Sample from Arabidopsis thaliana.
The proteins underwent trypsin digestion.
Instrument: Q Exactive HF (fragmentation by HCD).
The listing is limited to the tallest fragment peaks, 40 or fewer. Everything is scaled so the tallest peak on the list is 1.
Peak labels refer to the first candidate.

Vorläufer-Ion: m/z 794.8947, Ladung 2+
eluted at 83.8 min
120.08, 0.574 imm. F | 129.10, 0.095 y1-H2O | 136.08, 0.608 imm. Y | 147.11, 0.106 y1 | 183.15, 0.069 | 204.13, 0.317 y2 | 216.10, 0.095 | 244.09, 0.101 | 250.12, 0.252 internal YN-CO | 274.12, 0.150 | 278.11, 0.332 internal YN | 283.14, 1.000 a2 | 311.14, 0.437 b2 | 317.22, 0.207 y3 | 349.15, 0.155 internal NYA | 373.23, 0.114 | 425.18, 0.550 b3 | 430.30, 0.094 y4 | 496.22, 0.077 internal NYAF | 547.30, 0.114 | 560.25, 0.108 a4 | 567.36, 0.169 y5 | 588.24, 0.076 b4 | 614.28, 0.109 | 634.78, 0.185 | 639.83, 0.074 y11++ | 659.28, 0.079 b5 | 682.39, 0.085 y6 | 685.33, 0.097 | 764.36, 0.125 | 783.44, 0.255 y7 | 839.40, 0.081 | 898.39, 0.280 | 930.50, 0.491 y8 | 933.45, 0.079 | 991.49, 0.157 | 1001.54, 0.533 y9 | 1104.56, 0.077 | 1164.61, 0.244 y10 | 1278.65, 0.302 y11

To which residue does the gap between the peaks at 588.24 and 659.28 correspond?
Delta = 71.04; match: alanine (A) (residue mass 71.04).

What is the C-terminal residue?
Lysine, i.e. K.

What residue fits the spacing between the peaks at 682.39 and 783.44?
The step is 101.05; threonine (T) has residue mass 101.05 and matches it.

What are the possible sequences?
1. FYNYAFTDHILGK (99%)

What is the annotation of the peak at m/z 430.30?
That's y4 at m/z 430.30, in other words the last 4 residues (ILGK), charge 1+.

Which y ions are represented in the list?
y1, y2, y3, y4, y5, y6, y7, y8, y9, y10 and y11.

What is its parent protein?
S-protein homolog (F13M14.26, Q9CAE8), residues 57 to 69 (shared; other genes: 1).

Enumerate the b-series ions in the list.
b2, b3, b4 and b5.